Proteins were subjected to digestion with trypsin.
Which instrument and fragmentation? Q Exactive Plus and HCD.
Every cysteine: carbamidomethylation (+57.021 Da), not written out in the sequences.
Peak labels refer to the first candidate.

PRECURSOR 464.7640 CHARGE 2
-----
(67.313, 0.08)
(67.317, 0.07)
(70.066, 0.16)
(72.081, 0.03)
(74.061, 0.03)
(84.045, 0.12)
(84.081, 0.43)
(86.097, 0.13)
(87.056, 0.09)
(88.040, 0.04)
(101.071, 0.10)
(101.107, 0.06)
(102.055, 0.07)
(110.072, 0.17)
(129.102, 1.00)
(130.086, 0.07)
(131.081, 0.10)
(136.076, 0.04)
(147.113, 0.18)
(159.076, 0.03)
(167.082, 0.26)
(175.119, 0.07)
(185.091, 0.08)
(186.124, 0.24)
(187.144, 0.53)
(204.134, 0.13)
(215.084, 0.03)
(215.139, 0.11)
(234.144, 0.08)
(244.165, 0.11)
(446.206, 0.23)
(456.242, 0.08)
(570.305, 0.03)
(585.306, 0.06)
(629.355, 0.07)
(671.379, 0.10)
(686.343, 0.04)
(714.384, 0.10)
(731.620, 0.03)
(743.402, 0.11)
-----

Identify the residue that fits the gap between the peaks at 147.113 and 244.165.
The residue matching the gap of 97.052 is proline (P), residue mass 97.053.

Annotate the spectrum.
147.113 -> y1, 244.165 -> y2, 629.355 -> y6, 743.402 -> y7, 186.124 -> b2, 129.102 -> y1-H2O, 130.086 -> y1-NH3, 70.066 -> Imm-P, 84.081 -> Imm-K-NH3, 86.097 -> Imm-L/I, 87.056 -> Imm-N, 101.107 -> Imm-K

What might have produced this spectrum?
GKNALSNPK
Confidence: near certain

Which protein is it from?
Dedicator of cytokinesis protein 10 (DOCK10, Q96BY6), residues 1446 to 1454.